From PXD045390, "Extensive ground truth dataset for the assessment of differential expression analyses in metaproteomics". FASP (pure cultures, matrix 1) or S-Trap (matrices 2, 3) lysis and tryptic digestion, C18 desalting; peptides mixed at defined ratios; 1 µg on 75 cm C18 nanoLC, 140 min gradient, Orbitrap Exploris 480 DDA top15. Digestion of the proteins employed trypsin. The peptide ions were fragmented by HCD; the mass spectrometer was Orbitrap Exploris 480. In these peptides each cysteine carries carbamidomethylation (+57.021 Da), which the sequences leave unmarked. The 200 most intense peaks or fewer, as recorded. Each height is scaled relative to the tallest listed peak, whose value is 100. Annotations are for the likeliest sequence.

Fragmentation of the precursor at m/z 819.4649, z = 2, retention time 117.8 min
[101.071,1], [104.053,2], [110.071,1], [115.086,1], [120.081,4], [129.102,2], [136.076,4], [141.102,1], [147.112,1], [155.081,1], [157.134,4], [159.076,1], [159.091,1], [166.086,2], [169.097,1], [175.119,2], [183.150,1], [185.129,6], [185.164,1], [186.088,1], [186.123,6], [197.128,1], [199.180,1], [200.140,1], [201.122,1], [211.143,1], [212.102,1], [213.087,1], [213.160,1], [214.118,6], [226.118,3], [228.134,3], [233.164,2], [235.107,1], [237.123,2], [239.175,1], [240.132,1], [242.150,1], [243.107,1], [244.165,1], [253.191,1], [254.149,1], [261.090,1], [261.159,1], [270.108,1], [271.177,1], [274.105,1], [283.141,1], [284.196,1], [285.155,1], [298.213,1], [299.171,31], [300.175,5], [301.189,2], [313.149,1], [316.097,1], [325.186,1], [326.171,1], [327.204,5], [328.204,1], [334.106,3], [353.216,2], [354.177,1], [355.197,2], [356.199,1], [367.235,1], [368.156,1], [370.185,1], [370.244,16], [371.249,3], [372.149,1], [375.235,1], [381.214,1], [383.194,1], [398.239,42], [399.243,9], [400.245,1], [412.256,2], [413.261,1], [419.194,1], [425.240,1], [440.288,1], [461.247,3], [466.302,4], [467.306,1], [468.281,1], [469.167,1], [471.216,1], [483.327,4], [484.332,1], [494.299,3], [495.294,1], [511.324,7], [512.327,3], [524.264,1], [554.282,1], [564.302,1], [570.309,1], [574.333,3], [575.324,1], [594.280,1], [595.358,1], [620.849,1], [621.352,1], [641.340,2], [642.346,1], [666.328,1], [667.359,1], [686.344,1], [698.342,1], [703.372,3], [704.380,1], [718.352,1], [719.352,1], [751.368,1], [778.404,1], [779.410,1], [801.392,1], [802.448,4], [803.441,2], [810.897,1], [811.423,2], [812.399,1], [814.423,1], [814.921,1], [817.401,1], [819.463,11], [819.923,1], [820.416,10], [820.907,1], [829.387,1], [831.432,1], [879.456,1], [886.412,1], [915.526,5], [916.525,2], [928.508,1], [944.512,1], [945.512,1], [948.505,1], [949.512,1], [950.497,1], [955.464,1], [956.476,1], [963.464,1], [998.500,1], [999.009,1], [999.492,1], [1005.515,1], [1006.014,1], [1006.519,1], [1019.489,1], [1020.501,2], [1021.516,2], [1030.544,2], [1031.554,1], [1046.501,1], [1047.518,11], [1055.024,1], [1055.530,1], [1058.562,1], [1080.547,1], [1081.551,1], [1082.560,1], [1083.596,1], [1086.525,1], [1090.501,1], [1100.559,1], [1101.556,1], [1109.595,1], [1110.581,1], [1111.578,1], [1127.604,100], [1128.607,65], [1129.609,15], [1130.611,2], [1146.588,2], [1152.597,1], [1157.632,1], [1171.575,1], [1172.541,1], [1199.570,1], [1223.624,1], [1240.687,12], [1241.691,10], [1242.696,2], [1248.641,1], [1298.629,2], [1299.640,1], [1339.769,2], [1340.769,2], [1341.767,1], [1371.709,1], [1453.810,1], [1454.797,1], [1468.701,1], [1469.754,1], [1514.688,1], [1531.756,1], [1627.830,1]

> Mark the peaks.
157.13 a2, 159.08 internal GT, 175.12 y1, 183.15 internal IP-CO, 185.13 b2, 185.16 internal VI-CO, 186.12 internal NV-CO, 200.14 internal LN-CO, 211.14 internal IP, 213.09 internal PD, 213.16 internal VI, 214.12 internal NV, 228.13 internal LN, 271.18 a3, 299.17 b3, 300.18 b3 iso1, 326.17 internal IPD, 327.20 internal LNV, 328.20 internal LNV iso1, 370.24 a4, 371.25 a4 iso1, 381.21 b4-NH3, 398.24 b4, 399.24 b4 iso1, 400.25 b4 iso2, 425.24 internal VIPD, 440.29 internal LNVI, 461.25 y5, 483.33 a5, 484.33 a5 iso1, 494.30 b5-NH3, 511.32 b5, 512.33 b5 iso1, 554.28 internal PDIVE, 564.30 y11^2, 574.33 y6, 620.85 y12^2, 621.35 y12^2 iso1, 686.34 y7-NH3, 703.37 y7, 704.38 y7 iso1, 802.45 y8, 819.46 precursor^2, 915.53 y9, 916.53 y9 iso1, 1030.54 y10, 1031.55 y10 iso1, 1109.60 y11-H2O, 1110.58 y11-NH3, 1111.58 y11-NH3 iso1, 1127.60 y11, 1128.61 y11 iso1, 1129.61 y11 iso2, 1130.61 y11 iso3, 1240.69 y12, 1241.69 y12 iso1, 1242.70 y12 iso2, 1453.81 y14

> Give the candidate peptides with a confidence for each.
ALNVIPDIVEIGGTAR
Assignment confidence: 99%

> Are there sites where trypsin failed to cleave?
Missed cleavages: none.

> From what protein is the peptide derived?
Hippurate hydrolase (hipO, Q1MCF3, Rhizobium johnstonii), residues 245 to 260 (not unique: other genes encoding it, 16).

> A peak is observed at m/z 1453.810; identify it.
m/z 1453.810, ion y14, the last 14 residues (NVIPDIVEIGGTAR), charge 1+.

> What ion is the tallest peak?
The ion y11 gives the peak at m/z 1127.604; it corresponds to the last 11 residues (PDIVEIGGTAR), charge 1+.